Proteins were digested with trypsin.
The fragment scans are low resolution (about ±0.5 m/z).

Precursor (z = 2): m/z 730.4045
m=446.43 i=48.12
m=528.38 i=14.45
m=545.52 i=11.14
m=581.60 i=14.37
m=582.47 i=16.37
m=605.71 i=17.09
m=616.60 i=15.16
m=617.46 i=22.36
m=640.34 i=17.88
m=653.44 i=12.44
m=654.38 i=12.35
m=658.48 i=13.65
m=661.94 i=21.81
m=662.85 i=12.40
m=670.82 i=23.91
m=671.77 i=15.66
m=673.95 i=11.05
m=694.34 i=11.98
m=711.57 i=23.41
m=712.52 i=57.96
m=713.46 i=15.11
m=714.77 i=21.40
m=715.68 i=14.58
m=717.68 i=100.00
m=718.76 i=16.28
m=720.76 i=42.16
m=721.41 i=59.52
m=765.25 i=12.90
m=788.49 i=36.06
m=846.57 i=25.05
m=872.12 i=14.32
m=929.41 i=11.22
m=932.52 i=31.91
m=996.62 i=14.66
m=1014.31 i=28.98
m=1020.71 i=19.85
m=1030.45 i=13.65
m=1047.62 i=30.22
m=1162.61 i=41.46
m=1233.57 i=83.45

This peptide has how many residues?
Residue count: 15.

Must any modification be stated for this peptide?
No, none.

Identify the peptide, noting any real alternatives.
ILADDGSATAVSVIK
ID confidence: 0.99

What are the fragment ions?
[(446.43, "y4"), (545.52, "y5"), (616.60, "y6"), (717.68, "y7"), (788.49, "y8"), (932.52, "y10"), (1047.62, "y11"), (1162.61, "y12"), (1233.57, "y13"), (617.46, "y13(2+)"), (673.95, "y14(2+)"), (528.38, "b5"), (996.62, "b11-H2O"), (721.41, "precursor-H2O(2+)"), (718.76, "y7+i")]